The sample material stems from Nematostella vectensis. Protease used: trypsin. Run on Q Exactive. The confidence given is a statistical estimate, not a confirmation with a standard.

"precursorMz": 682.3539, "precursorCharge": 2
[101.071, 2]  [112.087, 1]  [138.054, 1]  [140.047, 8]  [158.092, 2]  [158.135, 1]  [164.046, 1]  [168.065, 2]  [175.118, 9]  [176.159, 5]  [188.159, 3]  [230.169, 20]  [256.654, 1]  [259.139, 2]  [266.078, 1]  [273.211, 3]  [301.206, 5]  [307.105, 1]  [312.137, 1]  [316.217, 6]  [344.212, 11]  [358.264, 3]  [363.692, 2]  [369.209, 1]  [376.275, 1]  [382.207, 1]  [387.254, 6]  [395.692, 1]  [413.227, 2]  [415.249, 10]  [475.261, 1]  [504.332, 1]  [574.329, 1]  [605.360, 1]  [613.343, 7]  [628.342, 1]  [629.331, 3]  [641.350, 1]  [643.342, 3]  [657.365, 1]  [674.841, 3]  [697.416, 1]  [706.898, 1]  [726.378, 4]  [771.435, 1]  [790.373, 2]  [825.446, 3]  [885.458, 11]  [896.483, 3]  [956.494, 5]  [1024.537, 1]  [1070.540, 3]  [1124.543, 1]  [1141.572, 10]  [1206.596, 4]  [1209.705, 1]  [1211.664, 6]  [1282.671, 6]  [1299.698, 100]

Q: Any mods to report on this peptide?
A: Yes, as follows: a TMT 6/10/11-plex tag on the N-terminus and oxidation on M5.

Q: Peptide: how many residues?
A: Peptide length = 10 residues.

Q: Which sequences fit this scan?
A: [TMT6plex]-NAPMM[Oxidation]VAQTR [95%]; [TMT6plex]-NAPM[Oxidation]MVAQTR [5%]
Same sequence; the site is what is uncertain.

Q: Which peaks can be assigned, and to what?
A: y1 = 175.12, y4 = 475.26, y5 = 574.33, b1 = 344.21, b2 = 415.25, b4 = 643.34, b5 = 790.37, y1-NH3 = 158.09, y2-NH3 = 259.14, y6-CH4SO = 657.37, y8-CH4SO = 885.46, y9-CH4SO = 956.49, b5-CH4SO = 726.38, b6-CH4SO = 825.45, b7-CH4SO = 896.48, b8-CH4SO = 1024.54, a1 = 316.22, a2 = 387.25, immonium Q = 101.07, immonium R-NH3 = 112.09, whole tag = 230.17

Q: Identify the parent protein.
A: Tektin (NEMVEDRAFT_v1g116976, A7SG13), residues 308 to 317.

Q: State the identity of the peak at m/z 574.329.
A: That's y5 at m/z 574.329, in other words the last 5 residues (VAQTR), charge 1+.

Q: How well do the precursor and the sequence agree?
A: -1.3 ppm, based on a calculated m/z of 682.3548.

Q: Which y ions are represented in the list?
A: y1, y4 and y5.